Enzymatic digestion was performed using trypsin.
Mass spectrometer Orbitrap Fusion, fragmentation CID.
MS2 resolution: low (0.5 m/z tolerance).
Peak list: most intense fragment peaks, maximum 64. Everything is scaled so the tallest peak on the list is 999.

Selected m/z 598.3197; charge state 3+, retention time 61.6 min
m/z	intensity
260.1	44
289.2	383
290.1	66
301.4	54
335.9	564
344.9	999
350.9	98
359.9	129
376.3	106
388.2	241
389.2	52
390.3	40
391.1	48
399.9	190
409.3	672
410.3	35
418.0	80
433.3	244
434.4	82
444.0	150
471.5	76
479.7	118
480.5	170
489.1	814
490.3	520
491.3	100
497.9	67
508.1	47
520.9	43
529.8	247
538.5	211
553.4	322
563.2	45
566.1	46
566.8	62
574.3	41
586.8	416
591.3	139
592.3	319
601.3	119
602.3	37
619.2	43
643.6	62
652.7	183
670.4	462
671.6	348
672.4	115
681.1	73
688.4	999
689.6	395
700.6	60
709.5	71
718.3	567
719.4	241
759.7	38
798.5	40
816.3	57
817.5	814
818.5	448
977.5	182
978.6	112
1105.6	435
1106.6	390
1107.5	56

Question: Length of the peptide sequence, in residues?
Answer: 12 residues.

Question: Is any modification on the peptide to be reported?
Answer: Yes. Modification entry: a TMT 6/10/11-plex tag on the N-terminus, carbamidomethylation on C1, carbamidomethylation on C6 and a TMT 6/10/11-plex tag on K12.

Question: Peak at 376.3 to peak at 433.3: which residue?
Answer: A difference of 57.0 is observed; it matches glycine (G), residue mass 57.0.

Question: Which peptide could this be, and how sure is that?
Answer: [+229.1629]-C[+57.0215]QTVVC[+57.0215]QPTGGK[+229.1629] 99%

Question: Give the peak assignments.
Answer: 344.9 (y5^2); 359.9 (b4^2); 376.3 (y1); 399.9 (y6-H2O^2); 433.3 (y2); 434.4 (y2 M+1); 479.7 (y7-H2O^2); 480.5 (b6-H2O^2 or y7-NH3^2); 489.1 (b6^2 or y7^2); 490.3 (y3 or a2); 538.5 (y8^2); 553.4 (b7^2); 574.3 (y4-NH3); 591.3 (y4 or a3); 592.3 (precursor-H2O^3); 601.3 (b3-H2O); 619.2 (b3); 652.7 (b9^2); 688.4 (y5); 689.6 (y5 M+1); 709.5 (b11^2); 718.3 (b4); 719.4 (b4 M+1); 798.5 (y6-H2O); 817.5 (b5); 818.5 (b5 M+1); 977.5 (b6); 978.6 (b6 M+1); 1105.6 (b7)